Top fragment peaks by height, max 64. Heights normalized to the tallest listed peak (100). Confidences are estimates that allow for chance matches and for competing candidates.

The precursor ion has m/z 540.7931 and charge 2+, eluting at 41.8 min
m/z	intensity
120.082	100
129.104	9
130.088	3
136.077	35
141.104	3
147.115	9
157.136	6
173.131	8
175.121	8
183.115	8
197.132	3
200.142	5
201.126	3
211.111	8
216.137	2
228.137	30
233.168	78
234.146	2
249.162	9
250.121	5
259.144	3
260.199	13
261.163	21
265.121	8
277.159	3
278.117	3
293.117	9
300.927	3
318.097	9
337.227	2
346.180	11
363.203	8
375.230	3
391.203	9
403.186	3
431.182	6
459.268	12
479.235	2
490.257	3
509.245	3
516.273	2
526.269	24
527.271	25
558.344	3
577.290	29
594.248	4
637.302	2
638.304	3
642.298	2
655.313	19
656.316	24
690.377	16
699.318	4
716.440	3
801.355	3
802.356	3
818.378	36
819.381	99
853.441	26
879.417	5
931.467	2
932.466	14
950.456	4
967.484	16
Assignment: INYISDDIK
Confidence: probable
Elemental formula: C48H77N11O17; Calculated monoisotopic mass: 1079.5499 Da; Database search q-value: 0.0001; Neutral mass: 1079.572 Da; Order taken from the database: none
Peaks accounted for: 129.10 y1-H2O, 130.09 y1-NH3, 136.08 imm(Y), 147.12 y1, 200.14 a2, 211.11 b2-NH3, 228.14 b2, 260.20 y2, 318.10 internal SDD, 363.20 a3, 375.23 y3, 391.20 b3, 431.18 internal ISDD, 490.26 y4, 577.29 y5, 690.38 y6, 853.44 y7, 950.46 y8-NH3, 967.48 y8
Looks chimeric with: FLYEYSTR, charge 2, m/z 539.77; its peaks: 175.12 y1, 261.16 b2, 526.27 y4, 655.31 y5, 818.38 y6, 931.47 y7

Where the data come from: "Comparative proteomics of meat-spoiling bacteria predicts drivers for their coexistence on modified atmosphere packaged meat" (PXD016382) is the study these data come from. The enzyme used for digestion was trypsin. Peptides were fragmented with HCD and the spectra were recorded on Q Exactive HF-X.